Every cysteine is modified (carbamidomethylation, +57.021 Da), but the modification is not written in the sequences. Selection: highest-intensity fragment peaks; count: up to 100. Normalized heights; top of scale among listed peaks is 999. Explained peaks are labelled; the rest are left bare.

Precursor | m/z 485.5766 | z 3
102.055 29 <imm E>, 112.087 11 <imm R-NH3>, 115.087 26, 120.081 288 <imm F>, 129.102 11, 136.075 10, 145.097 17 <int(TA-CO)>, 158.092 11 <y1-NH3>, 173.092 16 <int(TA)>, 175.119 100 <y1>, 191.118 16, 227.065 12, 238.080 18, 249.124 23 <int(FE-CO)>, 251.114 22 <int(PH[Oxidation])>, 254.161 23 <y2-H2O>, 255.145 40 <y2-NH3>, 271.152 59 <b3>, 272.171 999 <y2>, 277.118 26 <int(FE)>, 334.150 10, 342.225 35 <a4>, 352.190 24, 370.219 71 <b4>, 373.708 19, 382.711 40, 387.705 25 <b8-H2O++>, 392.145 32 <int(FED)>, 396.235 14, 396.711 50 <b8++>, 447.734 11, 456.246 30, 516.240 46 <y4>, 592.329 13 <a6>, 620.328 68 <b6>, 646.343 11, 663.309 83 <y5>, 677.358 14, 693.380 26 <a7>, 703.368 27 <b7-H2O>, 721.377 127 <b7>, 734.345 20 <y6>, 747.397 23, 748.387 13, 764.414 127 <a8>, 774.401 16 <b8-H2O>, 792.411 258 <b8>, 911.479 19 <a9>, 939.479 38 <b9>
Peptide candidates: {"GGRVPH[Oxidation]TAFEDPR": "50%", "GGRVP[Oxidation]HTAFEDPR": "25%"}
The doubt is over which residue is modified.

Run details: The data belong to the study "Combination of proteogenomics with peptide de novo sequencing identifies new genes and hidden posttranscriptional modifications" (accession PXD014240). Sample species: Sordaria macrospora. Sample conditions: strain: R19027 (wild type); genotype: wild type; genome: PRJNA391581; material: mycelium; time: 7 days; medium: BMM liquid medium; method: trypsin digestion, pH 8. Digestion enzyme: trypsin.